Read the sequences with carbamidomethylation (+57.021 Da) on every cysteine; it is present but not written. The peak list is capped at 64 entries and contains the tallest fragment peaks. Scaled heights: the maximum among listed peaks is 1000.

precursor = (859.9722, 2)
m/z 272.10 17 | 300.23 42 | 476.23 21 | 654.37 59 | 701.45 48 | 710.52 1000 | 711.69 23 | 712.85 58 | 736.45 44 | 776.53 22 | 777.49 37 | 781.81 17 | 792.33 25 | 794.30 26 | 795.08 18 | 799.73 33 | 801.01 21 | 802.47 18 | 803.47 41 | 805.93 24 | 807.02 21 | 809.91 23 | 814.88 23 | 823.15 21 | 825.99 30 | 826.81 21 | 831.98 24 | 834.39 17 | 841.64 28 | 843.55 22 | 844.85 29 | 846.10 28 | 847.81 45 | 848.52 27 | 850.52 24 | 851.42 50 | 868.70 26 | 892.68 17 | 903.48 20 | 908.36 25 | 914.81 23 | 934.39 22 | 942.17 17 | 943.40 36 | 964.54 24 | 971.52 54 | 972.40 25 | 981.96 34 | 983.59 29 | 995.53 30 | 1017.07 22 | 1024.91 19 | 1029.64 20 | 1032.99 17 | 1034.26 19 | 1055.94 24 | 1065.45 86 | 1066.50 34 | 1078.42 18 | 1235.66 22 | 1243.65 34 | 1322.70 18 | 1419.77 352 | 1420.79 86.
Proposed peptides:
  IWPSGITIDFLTDKL, firm
Share of listed intensity explained: 60% | Protein match: Pro-epidermal growth factor (EGF, P01133) | Location: 642-656 | Precursor neutral mass: 1717.930 Da
Matched peaks:
m/z 272.10 17 (none) | 300.23 42 (b2) | 476.23 21 (y4) | 654.37 59 (b6) | 701.45 48 (none) | 710.52 1000 (y13 2+) | 711.69 23 (none) | 712.85 58 (none) | 736.45 44 (y6) | 776.53 22 (none) | 777.49 37 (none) | 781.81 17 (none) | 792.33 25 (none) | 794.30 26 (none) | 795.08 18 (none) | 799.73 33 (none) | 801.01 21 (none) | 802.47 18 (none) | 803.47 41 (y14 2+) | 805.93 24 (none) | 807.02 21 (none) | 809.91 23 (none) | 814.88 23 (none) | 823.15 21 (none) | 825.99 30 (none) | 826.81 21 (none) | 831.98 24 (none) | 834.39 17 (y7-NH3) | 841.64 28 (none) | 843.55 22 (none) | 844.85 29 (none) | 846.10 28 (none) | 847.81 45 (none) | 848.52 27 (none) | 850.52 24 (b8-H2O) | 851.42 50 (none) | 868.70 26 (none) | 892.68 17 (none) | 903.48 20 (none) | 908.36 25 (none) | 914.81 23 (none) | 934.39 22 (none) | 942.17 17 (none) | 943.40 36 (none) | 964.54 24 (y8) | 971.52 54 (none) | 972.40 25 (none) | 981.96 34 (none) | 983.59 29 (b9) | 995.53 30 (none) | 1017.07 22 (none) | 1024.91 19 (none) | 1029.64 20 (none) | 1032.99 17 (none) | 1034.26 19 (none) | 1055.94 24 (none) | 1065.45 86 (y9) | 1066.50 34 (y9 isotope) | 1078.42 18 (none) | 1235.66 22 (y11) | 1243.65 34 (b11) | 1322.70 18 (none) | 1419.77 352 (y13) | 1420.79 86 (y13 isotope).

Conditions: Organism(s): Homo sapiens. The digestion used chymotrypsin. Fragmentation was done with CID. MS2 resolution: low (0.5 m/z tolerance).